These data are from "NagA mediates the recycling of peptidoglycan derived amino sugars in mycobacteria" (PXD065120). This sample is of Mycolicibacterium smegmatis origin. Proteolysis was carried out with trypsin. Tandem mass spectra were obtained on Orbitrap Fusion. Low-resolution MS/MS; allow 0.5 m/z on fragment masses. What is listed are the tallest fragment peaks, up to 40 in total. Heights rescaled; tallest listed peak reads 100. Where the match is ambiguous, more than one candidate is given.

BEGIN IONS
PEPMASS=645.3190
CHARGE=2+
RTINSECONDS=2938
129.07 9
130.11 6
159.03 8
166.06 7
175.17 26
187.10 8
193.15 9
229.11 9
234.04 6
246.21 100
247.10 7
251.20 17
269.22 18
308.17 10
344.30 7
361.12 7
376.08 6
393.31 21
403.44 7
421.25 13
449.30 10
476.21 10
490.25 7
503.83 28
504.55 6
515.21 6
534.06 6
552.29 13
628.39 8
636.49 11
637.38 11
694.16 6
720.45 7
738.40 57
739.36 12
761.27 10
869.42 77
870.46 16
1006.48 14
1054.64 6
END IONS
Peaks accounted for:
175.17: y1
246.21: y2
490.25: y4
637.38: y5
738.40: y6
869.42: y7
1006.48: y8
503.83: y8^2+
421.25: b4
552.29: b5
229.11: y2-17
344.30: y3-17
720.45: y6-18
403.44: b4-18
393.31: a4
636.49: prec-18^2+
739.36: y6 isotope
870.46: y7 isotope
Call: LGLHMTFEDAR (prob. 0.99)
Elemental formula: C56H88N16O17S | Matched intensity: 70% | Backbone bonds with an ion: 7 of 10 | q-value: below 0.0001 | Protein match: Cyclopropane-fatty-acyl-phospholipid synthase 1 (MSMEG_1350, A0QS49) | Location: 179-189 | Organism: Mycolicibacterium smegmatis | Measured neutral mass: 1288.623 Da